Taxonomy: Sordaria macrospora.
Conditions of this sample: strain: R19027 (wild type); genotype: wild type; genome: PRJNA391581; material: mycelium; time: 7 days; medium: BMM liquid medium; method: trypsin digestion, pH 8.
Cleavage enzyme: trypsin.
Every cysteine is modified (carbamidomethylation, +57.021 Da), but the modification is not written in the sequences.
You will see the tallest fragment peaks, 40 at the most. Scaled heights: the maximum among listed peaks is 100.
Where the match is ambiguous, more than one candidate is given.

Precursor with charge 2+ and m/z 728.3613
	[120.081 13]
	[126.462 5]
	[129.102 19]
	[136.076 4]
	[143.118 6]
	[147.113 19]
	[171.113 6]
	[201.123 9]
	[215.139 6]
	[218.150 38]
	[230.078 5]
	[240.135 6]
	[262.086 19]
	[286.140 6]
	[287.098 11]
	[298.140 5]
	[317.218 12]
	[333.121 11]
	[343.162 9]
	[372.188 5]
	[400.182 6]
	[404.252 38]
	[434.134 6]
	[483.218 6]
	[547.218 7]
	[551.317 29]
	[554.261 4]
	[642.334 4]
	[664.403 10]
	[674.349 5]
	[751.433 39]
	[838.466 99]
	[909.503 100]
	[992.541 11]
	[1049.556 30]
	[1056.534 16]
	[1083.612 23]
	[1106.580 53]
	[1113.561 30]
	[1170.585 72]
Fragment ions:
ion	m/z
y1+ +K	147.113
y2+ +A	218.150
y3+ +V	317.218
y4+ +S	404.252
y5+ +F	551.317
y6+ +L	664.403
y7+ +S	751.433
y8+ +S	838.466
y9+ +A	909.503
y10+ +M(+15.99)	1056.534
y11+ +G	1113.561
y12+ +G	1170.585
y13++ +I	642.334
b3+ +GDI	286.140
b4+ +G	343.162
b5+ +G	400.182
b6+ +M(+15.99)	547.218
y1-H2O+	129.102
y2-NH3+	201.123
y10-CH4SO+	992.541
y11-CH4SO+	1049.556
y12-CH4SO+	1106.580
b6-CH4SO+	483.218
a5+	372.188
internal IG-CO	143.118
internal IG	171.113
internal GGM(+15.99)	262.086
internal GGM(+15.99)A	333.121
imm F	120.081
Rank 1: GDIGGM(+15.99)ASSLFSVAK (99%)
Modified residues: oxidation on M6
Elemental formula: C62H102N16O22S
Precursor error: +0.4 ppm
Explained intensity: 90%
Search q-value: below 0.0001
Measured neutral mass: 1454.708 Da
Stretches of unproven order: G1-D2